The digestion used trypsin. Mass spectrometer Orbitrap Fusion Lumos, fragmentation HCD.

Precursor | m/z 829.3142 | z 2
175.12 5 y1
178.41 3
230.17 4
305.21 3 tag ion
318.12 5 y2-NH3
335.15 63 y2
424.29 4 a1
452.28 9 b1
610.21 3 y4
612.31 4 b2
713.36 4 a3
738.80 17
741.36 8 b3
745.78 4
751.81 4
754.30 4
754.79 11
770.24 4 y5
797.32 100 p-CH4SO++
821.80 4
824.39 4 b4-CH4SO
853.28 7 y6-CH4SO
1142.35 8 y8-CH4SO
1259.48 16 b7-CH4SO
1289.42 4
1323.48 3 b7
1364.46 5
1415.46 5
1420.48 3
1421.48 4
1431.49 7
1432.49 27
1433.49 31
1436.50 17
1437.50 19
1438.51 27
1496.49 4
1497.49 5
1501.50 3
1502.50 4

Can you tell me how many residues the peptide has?
It has 9 residues.

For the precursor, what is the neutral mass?
1656.614 Da = 2 × (m/z − 1.00728).

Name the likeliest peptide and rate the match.
[TMTpro]-FC[Carbamidomethyl]EM[Oxidation]C[Carbamidomethyl]C[Carbamidomethyl]DC[Carbamidomethyl]R
Chance of being right: 99%
Could also be: n/a